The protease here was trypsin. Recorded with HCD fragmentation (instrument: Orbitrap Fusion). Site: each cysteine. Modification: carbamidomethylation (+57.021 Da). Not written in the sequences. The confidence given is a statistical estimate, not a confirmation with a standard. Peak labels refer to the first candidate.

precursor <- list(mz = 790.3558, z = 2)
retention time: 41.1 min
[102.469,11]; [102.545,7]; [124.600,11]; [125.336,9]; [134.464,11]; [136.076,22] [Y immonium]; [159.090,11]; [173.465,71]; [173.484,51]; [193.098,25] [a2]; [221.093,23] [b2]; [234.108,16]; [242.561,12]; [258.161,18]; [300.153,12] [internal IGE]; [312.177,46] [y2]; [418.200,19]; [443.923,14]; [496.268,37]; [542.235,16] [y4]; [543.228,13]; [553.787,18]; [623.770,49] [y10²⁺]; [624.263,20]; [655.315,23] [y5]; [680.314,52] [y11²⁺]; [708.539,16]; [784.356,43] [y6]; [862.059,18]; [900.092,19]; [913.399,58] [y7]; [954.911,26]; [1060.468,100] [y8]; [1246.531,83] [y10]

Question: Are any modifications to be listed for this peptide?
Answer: No, nothing to report.

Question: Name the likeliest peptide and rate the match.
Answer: GYIGEFEEIDDHR (very strong, 99%)

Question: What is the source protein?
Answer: 40S ribosomal protein S15a (rps22b, B6JY53), residues 45 to 57 (not unique: other genes encoding it, 1).